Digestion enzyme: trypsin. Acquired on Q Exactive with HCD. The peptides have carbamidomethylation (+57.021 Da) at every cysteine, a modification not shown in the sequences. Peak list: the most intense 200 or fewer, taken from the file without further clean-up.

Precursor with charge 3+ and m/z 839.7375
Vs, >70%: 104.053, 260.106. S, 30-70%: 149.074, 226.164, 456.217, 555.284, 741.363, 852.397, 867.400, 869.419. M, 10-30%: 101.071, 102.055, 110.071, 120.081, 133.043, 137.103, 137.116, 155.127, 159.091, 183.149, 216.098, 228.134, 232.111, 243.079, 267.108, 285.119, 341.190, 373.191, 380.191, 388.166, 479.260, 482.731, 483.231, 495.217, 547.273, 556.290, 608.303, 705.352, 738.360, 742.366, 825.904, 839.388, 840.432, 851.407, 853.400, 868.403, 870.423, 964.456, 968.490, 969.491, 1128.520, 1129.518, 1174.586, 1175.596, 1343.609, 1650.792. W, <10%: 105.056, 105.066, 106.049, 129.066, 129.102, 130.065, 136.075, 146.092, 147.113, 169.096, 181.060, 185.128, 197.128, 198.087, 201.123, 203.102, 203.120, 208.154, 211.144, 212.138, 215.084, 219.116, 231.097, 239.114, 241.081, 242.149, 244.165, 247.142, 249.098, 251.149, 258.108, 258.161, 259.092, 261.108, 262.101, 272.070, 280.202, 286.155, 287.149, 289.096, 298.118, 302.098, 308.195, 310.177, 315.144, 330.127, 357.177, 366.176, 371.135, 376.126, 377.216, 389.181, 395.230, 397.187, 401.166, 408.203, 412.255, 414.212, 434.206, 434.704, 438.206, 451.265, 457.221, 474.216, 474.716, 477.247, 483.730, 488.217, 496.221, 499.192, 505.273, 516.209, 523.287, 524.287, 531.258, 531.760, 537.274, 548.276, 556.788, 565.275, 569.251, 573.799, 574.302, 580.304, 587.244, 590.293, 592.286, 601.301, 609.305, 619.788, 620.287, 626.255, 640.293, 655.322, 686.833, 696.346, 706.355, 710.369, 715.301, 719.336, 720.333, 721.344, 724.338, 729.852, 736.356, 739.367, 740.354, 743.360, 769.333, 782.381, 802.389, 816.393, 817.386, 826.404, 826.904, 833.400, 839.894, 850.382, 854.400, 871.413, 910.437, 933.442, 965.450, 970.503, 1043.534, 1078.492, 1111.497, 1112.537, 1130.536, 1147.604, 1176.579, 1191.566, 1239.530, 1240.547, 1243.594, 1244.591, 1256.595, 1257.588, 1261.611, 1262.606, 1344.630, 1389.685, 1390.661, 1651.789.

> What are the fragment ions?
y1 155.127, y2 226.164, y3 341.190, y4 456.217, y5 555.284, y6 741.363, y7 869.419, y8 968.490, y9 1128.520, y11 1343.609, y14 1650.792, y14^2 825.904, b2 260.106, b3 373.191, b4 488.217, b5 601.301, b6 738.360, b7 867.400, b7^2 434.206, b8 964.456, b8^2 482.731, b9^2 531.258, b10 1174.586, b11 1261.611, b12 1389.685, y1-18 137.116, y2-18 208.154, y4-18 438.206, y5-18 537.274, y6-17 724.338, y7-18 851.407, y7-17 852.397, y9-17 1111.497, y10-18^2 619.788, y14-17^2 817.386, b2-17 243.079, b7-17 850.382, b8-17^2 474.216, b11-17 1244.591, b12-17^2 686.833, a2 232.111, a6 710.369, int PL-28 183.149, int SQ-18 198.087, int LS 201.123, int PL 211.144, int SQ 216.098, int VQ 228.134, int HE-28 239.114, int QL 242.149, int HE-18 249.098, int LH 251.149, int WV-28 258.161, int HE 267.108, int WV 286.155, int QW-28 287.149, int QC 289.096, int DDA 302.098, int PPL 308.195, int QW 315.144, int VDD 330.127, int QLD 357.177, int DLH 366.176, int SQC 376.126, int LHE 380.191, int QCV 388.166, int PPLS 395.230, int VDDA 401.166, int VQW 414.212, int LHEP 477.247, int LDLH 479.260, int DLHE 495.217, int WVDD 516.209, int PPLSQ 523.287, Imm-Q 101.071, Imm-E 102.055, Imm-M 104.053, Imm-H 110.071, Imm-C(cam) 133.043, Imm-W 159.091, Imm-M M+1 105.056, b2 M+1 261.108, b7^2 M+1 434.704, y4 M+1 457.221, b8^2 M+1 483.231, b8^2 M+2 483.730, int DLHE M+1 496.221, int PPLSQ M+1 524.287, b9^2 M+1 531.760, y5 M+1 556.290, y10-18^2 M+1 620.287, b6 M+1 739.367, y6 M+1 742.366, y14^2 M+1 826.404, y14^2 M+2 826.904, y7-17 M+1 853.400, y7-17 M+2 854.400, b7 M+1 868.403, y7 M+1 870.423, y8 M+1 969.491, y8 M+2 970.503, y9 M+1 1129.518, b10 M+1 1175.596, b11 M+1 1262.606, y14 M+1 1651.789

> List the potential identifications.
MQLDLHEPPLSQCVQWVDDAK[+8.0142]
Assignment confidence: near certain, 99%

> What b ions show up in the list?
b2, b3, b4, b5, b6, b7, b8, b9, b10, b11 and b12.

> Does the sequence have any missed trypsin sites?
Missed cleavages: none.

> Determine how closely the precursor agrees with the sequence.
Referenced to the computed m/z of 839.7379, the error is -0.5 ppm.